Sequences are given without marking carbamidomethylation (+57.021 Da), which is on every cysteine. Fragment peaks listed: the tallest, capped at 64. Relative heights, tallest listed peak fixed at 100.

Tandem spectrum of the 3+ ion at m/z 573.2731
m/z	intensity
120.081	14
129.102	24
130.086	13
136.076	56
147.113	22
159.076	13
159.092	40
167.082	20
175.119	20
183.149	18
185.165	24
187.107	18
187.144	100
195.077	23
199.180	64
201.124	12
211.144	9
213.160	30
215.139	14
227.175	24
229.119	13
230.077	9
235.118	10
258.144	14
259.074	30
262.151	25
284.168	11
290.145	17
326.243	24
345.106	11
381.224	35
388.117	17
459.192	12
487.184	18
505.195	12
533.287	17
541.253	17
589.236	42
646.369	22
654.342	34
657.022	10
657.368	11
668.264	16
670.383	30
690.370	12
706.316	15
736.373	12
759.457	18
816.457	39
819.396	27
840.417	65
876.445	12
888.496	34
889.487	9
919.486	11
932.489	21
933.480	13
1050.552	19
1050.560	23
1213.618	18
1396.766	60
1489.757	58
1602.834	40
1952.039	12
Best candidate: EM[Oxidation]EVYPIWLCPHK
How sure: secure, 99%
Modifications: oxidation on M2
Molecular formula: C79H116N18O21S2
Theoretical neutral mass: 1716.8004 Da
Explained intensity: 29%
Taxon: Arabidopsis thaliana
Neutral mass: 1716.797 Da
Peak annotations: {"129.102": "y1-18", "130.086": "y1-17", "136.076": "immonium Y", "147.113": "y1", "159.092": "immonium W", "259.074": "b2-18", "284.168": "y2", "381.224": "y3", "388.117": "b3-18", "487.184": "b4-18", "505.195": "b4", "541.253": "y4", "654.342": "y5", "668.264": "b5", "840.417": "y6", "1050.552": "y8", "1213.618": "y9"}

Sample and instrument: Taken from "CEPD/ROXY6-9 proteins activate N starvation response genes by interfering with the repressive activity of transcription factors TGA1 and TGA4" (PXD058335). Species sampled: Arabidopsis thaliana. Experimental condition: strain: Col-0; material: root; treatment: biotin 150 µM, 1 h; extract: streptavidin pull-down of biotinylated proteins. The digestion used trypsin. Mass spectrometer: Q Exactive HF. The peak lists were processed by MaxQuant, which moves fragments of known charge to their 1+ m/z.